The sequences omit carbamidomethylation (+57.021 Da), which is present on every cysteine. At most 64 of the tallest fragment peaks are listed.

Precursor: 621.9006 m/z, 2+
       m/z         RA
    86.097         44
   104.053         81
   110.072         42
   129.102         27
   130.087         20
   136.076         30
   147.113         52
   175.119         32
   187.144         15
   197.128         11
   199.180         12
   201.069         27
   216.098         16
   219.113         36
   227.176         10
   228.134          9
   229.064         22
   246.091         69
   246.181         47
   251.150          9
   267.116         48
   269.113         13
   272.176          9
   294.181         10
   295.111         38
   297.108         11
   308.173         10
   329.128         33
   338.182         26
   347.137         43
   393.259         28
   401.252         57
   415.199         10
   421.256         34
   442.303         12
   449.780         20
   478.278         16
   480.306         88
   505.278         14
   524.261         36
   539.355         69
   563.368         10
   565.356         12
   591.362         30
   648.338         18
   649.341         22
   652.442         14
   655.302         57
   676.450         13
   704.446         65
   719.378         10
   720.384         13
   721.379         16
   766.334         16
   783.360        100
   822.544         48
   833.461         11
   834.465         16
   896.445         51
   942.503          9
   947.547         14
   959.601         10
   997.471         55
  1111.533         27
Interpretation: LGIHGLLPPVVK, very strong
Modifications: none
Error: +0.5 ppm
Matched intensity: 42%
Bond coverage: 10 of 11
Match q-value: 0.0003
Neutral mass: 1241.787 Da
Stretches of unproven order: G2-I3
Fragment annotation:
- 147.113: y1
- 246.181: y2
- 442.303: y4
- 539.355: y5
- 652.442: y6
- 822.544: y8
- 959.601: y9
- 480.306: y9^2
- 565.356: y11^2
- 421.256: b4
- 478.278: b5
- 591.362: b6
- 704.446: b7
- 401.252: b8^2
- 449.780: b9^2
- 129.102: y1-18
- 130.087: y1-17
- 393.259: a4
- 563.368: a6
- 676.450: a7
- 294.181: int. PPV
- 308.173: int. GIH
- 86.097: imm(L/I)
- 110.072: imm(H)
Likely co-fragmented peptide: MNTLQMWYR (2+), giving y1 175.119, b2 246.091, y2 338.182, b3 347.137, y3 524.261, y4 655.302, y5 783.360, y6 896.445, y8 1111.533

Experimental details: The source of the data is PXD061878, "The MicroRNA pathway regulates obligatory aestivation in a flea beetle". Taxon: Psylliodes chrysocephalus. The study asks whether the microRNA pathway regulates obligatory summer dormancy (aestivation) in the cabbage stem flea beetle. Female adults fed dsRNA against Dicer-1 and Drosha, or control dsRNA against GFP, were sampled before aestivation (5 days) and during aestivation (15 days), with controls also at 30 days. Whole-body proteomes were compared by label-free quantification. The sample: material: whole body, adult females (pool of 4). Protein digestion was performed with trypsin. MS2 spectra: HCD, acquired on Q Exactive.